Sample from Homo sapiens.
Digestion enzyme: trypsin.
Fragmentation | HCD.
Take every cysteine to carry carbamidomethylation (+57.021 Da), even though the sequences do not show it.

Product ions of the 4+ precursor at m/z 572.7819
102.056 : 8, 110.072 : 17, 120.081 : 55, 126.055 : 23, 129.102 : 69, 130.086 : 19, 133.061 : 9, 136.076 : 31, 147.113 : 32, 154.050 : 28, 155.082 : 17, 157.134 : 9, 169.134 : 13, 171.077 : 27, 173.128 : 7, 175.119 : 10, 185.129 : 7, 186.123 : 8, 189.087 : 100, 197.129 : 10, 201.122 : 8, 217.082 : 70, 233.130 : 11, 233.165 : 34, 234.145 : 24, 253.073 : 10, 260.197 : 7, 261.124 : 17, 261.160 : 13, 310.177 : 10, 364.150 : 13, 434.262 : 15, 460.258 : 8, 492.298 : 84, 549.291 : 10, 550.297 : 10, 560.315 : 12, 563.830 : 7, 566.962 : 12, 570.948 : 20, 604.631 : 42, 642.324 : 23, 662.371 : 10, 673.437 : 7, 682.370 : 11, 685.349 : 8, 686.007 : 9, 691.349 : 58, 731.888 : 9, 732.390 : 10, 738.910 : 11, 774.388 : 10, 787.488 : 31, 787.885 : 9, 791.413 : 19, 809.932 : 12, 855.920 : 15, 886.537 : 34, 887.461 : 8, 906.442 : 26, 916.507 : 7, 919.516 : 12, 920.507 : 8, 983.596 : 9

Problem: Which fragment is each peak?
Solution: y1 (147.113), y2 (234.145), y4 (434.262), y5 (549.291), y6 (662.371), y7 (791.413), y8 (919.516), y8++ (460.258), y10++ (560.315), y15++ (855.920), y15+++ (570.948), y16++ (906.442), y16+++ (604.631), y17+++ (642.324), y18+++ (691.349), b2 (217.082), b3 (364.150), y1-H2O (129.102), y1-NH3 (130.086), y7-NH3 (774.388), a2 (189.087), int(SI-CO) (173.128), int(SI) (201.122), int(FI-CO) (233.165), int(FI) (261.160), immonium E (102.056), immonium H (110.072), immonium F (120.081)

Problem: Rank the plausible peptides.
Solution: SEFITHDSHDSIKELDSLSK (0.99)